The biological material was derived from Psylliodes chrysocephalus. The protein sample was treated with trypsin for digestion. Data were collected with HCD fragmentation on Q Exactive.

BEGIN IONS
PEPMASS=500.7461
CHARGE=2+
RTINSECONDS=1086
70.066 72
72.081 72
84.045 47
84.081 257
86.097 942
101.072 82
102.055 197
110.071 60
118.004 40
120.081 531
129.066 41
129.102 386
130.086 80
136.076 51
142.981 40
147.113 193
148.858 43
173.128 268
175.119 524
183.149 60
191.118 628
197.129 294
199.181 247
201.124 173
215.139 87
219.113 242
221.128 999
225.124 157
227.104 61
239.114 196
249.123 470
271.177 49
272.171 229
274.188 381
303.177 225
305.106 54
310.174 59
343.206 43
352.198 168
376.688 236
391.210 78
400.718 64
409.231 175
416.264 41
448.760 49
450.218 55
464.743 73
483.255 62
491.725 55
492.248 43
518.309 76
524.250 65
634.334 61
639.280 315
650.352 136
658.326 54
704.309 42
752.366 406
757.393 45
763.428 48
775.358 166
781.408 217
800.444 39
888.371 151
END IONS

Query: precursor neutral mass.
999.478 Da, which is the difference m/z − 1.00728 multiplied by 2.

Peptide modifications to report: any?
No.

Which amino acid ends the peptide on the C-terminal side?
Arginine (R)

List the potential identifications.
TFIDDHPR (0.99)

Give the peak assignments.
Imm-P 70.07, Imm-L/I 86.10, Imm-H 110.07, Imm-F 120.08, y1 175.12, a2 221.13, b2 249.12, y2 272.17, y6^2 376.69, y3 409.23, y7^2 450.22, y4 524.25, y5 639.28, y6 752.37

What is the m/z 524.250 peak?
The peak at m/z 524.250 is the ion y4, which here means the last 4 residues (DHPR), charge 1+.

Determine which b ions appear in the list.
b2.

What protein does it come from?
Beta-hexosaminidase (PSYICH_LOCUS11980, A0A9P0D6B9), residues 183 to 190.